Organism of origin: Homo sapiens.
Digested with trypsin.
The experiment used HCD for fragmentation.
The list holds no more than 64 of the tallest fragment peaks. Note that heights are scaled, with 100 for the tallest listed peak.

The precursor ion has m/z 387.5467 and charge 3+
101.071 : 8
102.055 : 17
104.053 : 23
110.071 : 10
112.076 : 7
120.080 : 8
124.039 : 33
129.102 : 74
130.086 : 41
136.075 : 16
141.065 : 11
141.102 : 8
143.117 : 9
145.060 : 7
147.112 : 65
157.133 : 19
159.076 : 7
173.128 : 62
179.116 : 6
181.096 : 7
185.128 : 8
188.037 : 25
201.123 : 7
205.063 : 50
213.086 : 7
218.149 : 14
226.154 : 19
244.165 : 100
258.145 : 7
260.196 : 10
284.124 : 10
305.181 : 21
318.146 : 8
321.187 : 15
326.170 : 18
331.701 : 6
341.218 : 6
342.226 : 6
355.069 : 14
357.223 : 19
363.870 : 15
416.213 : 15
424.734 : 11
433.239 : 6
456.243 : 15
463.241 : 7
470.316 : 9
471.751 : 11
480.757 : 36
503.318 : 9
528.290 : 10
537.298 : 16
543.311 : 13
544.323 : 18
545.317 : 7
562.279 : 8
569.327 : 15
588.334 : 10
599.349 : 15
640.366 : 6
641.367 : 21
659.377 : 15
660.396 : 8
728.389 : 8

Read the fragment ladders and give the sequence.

At charge 3+, a precursor m/z of 387.5467 gives a neutral mass of 1159.618 Da.

Reading from the C-terminal end, the y series starts at water plus a proton (19.018):
y1 147.112: +128.094 = K
y2 218.149: +71.037 = A
y3 305.181: +87.032 = S
y4 433.239: +128.058 = Q
y5 562.279: +129.040 = E
How far from the last y ion to MH+? 598.35 = a stretch of undetermined residues

The b ladder begins at 1.007 (a proton) and is read from the N-terminus:
b2 201.123: +200.116 = possibly L/I + S, or T + V
b3 357.223: +156.100 = R
b5 599.349: +242.126 = possibly E + L/I, or K + N
b6 728.389: +129.040 = E

What the steps support is [gap 200.116]R[gap 242.126]EQSAK; they leave the rest open.

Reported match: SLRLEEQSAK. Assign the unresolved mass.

200.116 = SL (calculated 200.116)
242.126 = LE (calculated 242.127)
The whole peptide comes to 1159.620 Da, against 1159.618 measured.

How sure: firm, 99%
Marked peaks:
147.112: y1
218.149: y2
305.181: y3
433.239: y4
562.279: y5
480.757: y8 2+
537.298: y9 2+
201.123: b2
357.223: b3
179.116: b3 2+
599.349: b5
728.389: b6
129.102: y1-H2O
130.086: y1-NH3
416.213: y4-NH3
471.751: y8-H2O 2+
528.290: y9-H2O 2+
463.241: b8-H2O 2+
173.128: a2
101.071: Q immonium
102.055: E immonium